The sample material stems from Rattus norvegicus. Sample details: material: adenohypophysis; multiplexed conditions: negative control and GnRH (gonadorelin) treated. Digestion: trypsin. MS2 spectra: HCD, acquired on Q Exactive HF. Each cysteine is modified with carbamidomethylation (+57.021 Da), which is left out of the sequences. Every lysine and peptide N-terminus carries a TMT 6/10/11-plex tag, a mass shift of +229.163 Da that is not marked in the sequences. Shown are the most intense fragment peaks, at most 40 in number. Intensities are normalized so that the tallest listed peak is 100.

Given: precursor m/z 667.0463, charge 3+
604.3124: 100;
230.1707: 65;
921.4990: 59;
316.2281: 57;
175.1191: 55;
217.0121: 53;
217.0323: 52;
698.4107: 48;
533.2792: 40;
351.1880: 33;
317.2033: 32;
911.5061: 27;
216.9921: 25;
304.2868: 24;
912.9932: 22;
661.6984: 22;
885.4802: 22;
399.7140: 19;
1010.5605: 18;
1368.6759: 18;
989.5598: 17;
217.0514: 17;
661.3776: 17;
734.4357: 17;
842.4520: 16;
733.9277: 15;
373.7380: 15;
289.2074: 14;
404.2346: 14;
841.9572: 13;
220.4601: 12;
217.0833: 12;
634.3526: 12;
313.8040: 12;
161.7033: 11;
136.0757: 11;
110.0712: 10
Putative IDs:
  SSEAPPLVNEDVKR, probability 0.99
PTMs: only the fixed ones
Chemical formula: C81[13C]8H149N21[15N]2O28
Calculated mass: 1998.1151 Da
Intensity explained: 62%
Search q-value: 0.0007
Peptide ends: one end was not made by the enzyme
Residues the ladder does not order: P5-L7, N9-E10, V12-K13
Ions assigned: 175.1191 (y1), 217.0833 (internal-SE), 230.1707 (tag ion), 289.2074 (a1), 316.2281 (y3²⁺), 317.2033 (b1), 373.7380 (y4²⁺), 404.2346 (b2), 533.2792 (b3), 604.3124 (b4), 661.3776 (prec-NH3³⁺), 698.4107 (y10²⁺), 733.9277 (y11²⁺), 734.4357 (y11²⁺+i), 841.9572 (y13²⁺), 842.4520 (y13²⁺+i), 911.5061 (b7), 912.9932 (b13²⁺), 989.5598 (y6), 1010.5605 (b8), 1368.6759 (b11)